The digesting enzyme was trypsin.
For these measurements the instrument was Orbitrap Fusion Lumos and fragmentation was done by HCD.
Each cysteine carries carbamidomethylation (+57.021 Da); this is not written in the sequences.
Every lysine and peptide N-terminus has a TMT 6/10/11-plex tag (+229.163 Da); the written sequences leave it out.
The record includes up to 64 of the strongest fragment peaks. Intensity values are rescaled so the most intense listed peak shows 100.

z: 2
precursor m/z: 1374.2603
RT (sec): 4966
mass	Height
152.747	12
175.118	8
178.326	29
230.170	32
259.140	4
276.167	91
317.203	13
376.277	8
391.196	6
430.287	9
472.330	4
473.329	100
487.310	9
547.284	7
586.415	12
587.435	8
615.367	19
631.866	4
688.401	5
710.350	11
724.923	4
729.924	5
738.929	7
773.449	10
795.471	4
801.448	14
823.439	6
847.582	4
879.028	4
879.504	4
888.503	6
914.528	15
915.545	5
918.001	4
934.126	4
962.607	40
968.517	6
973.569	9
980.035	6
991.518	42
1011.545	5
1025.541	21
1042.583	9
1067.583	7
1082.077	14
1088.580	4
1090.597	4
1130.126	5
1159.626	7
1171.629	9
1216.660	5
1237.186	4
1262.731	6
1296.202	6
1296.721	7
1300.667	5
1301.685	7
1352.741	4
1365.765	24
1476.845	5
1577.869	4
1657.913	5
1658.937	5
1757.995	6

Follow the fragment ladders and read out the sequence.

Precursor m/z 1374.2603, charge 2+, neutral mass 2746.506 Da.

With water plus a proton (19.018) as the starting point, the y ladder from the C-terminus reads:
y1 175.118: +156.100 = R
y2 276.167: +101.049 = T
y3 391.196: +115.029 = D
y? 547.284: +156.088 = a gap consistent with R, or G + V
y? 710.350: +163.066 = Y
y? 823.439: +113.089 = L/I
y? 991.518: +168.079 = a gap consistent with A + P
y? 1090.597: +99.079 = V
Subtract the last y ion from the whole peptide (MH+): 1656.92 = an open gap

b-ion series, N-terminus onward, starting at 1.007 (a proton):
b1 317.203: +316.196 = S with the terminal +229.16
b2 430.287: +113.084 = L/I
b3 487.310: +57.023 = G
b4 615.367: +128.057 = Q
b5 801.448: +186.081 = W
b6 914.528: +113.080 = L/I
b7 1042.583: +128.055 = Q
b8 1171.629: +129.046 = E
b9 1300.667: +129.038 = E
b10 1657.913: +357.246 = K(+229.16)

That gives SLGQWLQEEKV[gap 168.079]LY[gap 156.088]DTR; these steps do not settle the rest. L is written for L/I.

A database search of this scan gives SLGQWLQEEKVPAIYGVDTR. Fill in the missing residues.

The gap of 168.079 is PA, calculated 168.090.
The gap of 156.088 is GV, calculated 156.090.
Whole peptide: calculated 2746.506 Da, measured 2746.506.

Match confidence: very strong, 99%
Assignments: 175.118: y1 | 276.167: y2 | 391.196: y3 | 547.284: y5 | 710.350: y6 | 823.439: y7 | 991.518: y9 | 1090.597: y10 | 1159.626: y18++ | 317.203: b1 | 430.287: b2 | 487.310: b3 | 615.367: b4 | 801.448: b5 | 914.528: b6 | 1042.583: b7 | 1171.629: b8 | 1300.667: b9 | 1657.913: b10 | 259.140: y2-NH3 | 773.449: a5 | 1365.765: precursor-NH3++ | 230.170: whole tag